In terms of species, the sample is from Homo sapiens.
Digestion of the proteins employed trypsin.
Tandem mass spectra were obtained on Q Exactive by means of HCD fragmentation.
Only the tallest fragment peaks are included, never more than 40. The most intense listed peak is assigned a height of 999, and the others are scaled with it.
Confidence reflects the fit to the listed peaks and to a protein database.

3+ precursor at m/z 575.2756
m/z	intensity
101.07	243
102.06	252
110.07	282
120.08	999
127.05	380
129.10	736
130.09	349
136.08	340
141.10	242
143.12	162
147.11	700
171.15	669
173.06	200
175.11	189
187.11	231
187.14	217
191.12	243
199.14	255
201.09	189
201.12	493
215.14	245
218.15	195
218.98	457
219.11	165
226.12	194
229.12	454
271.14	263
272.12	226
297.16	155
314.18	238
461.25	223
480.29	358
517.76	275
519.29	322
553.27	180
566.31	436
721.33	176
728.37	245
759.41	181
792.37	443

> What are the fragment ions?
147.11: y1 +K, 218.15: y2 +A, 721.33: y6, 792.37: y7 +A, 517.76: y8^2 +K[+114.0429], 553.27: y9^2 +A, 173.06: b2 +GD, 272.12: b3 +V, 129.10: y1-H2O, 130.09: y1-NH3, 201.12: y2-NH3, 314.18: y3-H2O, 728.37: y7-CH4SO, 461.25: int FAK[+114.0429], 101.07: immonium Q, 102.06: immonium E, 120.08: immonium F

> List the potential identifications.
1. GDVEAFAK[+114.0429]AM[+15.9949]QNNAK, high, 99%

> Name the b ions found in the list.
b2 and b3.

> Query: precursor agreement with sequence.
The expected m/z is 575.2738, making the error +3.2 ppm.

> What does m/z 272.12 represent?
At m/z 272.12 the ion is b3, which denotes the first 3 residues (GDV), charge 1+.

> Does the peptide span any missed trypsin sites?
The peptide contains none.